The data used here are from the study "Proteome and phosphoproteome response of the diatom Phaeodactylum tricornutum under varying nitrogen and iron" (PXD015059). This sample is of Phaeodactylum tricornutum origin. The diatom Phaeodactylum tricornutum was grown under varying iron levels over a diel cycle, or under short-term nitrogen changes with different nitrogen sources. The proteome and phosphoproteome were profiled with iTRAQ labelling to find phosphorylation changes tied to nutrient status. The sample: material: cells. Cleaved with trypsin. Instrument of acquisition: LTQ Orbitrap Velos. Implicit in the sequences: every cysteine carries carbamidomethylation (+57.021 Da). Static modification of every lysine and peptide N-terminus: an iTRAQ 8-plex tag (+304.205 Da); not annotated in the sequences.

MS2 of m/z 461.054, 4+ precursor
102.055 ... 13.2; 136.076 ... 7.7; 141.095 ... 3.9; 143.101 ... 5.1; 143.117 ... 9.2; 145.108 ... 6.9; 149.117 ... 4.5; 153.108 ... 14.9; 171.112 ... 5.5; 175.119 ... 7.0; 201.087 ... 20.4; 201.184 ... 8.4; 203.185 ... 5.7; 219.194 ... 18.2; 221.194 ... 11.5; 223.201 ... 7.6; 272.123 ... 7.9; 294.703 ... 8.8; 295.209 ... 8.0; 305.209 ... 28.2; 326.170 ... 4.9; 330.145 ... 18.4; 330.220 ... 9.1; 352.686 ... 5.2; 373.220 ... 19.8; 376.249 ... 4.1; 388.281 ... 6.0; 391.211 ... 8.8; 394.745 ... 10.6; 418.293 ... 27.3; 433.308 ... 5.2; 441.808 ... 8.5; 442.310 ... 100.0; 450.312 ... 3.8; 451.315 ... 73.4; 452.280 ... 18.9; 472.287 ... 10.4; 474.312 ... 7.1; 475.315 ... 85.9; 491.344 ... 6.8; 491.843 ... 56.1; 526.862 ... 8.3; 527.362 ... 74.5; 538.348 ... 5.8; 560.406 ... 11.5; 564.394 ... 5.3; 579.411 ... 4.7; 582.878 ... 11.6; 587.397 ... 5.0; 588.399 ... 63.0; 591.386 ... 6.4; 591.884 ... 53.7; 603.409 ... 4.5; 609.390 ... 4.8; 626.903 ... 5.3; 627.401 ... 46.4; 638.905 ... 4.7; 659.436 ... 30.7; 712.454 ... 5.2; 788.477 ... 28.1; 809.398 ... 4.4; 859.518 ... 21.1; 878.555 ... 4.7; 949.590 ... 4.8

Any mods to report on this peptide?
No modification to report.

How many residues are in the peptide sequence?
Residues: 9.

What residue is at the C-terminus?
Lysine, i.e. K.

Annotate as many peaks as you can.
immonium E 102.055 | internal GL-CO 143.117 | internal GL 171.112 | internal AE 201.087 | internal AEA 272.123 | y2+++ 295.209 | intact tag 305.209 | b1 418.293 | y1-H2O 433.308 | y2++ 442.310 | y1 451.315 | b2 475.315 | y3++ 491.843 | y4++ 527.362 | a3 560.406 | y5-H2O++ 582.878 | b3 588.399 | y5++ 591.884 | internal AVK 603.409 | y6++ 627.401 | b4 659.436 | y8++ 712.454 | b5 788.477 | b6 859.518

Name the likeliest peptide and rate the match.
* LGLAEAVKK (confident, 99%)

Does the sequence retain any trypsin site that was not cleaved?
1 missed, following K8.

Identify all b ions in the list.
b1, b2, b3, b4, b5 and b6.

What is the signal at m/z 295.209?
At m/z 295.209: y2+++, corresponding to the last 2 residues (KK), charge 3+.